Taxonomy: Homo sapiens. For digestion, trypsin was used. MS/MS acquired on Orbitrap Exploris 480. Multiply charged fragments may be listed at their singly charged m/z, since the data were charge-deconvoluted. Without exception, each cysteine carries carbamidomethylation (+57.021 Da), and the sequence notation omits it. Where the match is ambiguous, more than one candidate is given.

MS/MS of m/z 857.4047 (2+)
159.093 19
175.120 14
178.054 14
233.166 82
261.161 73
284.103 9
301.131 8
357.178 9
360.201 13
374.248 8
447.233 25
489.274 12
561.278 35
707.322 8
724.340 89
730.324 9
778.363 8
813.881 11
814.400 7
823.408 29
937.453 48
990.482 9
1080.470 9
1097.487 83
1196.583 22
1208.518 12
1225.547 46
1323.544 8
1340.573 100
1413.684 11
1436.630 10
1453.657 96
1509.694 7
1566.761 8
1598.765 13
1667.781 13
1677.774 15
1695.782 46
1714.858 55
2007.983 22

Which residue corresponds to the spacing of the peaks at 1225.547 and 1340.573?
The separation is 115.026, consistent with aspartate (D) at residue mass 115.027.

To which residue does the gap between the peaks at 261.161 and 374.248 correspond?
Subtraction gives 113.087, which matches the residue mass of leucine or isoleucine (L/I) (113.084).

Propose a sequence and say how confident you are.
1. FILDQCNVYNSGQR, 0.99

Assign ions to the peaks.
y1 175.120, y3 360.201, y4 447.233, y5 561.278, y6 724.340, y7 823.408, y8 937.453, y9 1097.487, y10 1225.547, y11 1340.573, y12 1453.657, b2 261.161, b3 374.248, b4 489.274, b8 990.482, y6-NH3 707.322, y9-NH3 1080.470, y10-NH3 1208.518, y11-NH3 1323.544, y12-NH3 1436.630, a2 233.166, internal LDQ 357.178

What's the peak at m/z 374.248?
m/z 374.248 is due to b3, that is, the first 3 residues (FIL), charge 1+.

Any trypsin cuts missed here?
The peptide contains none.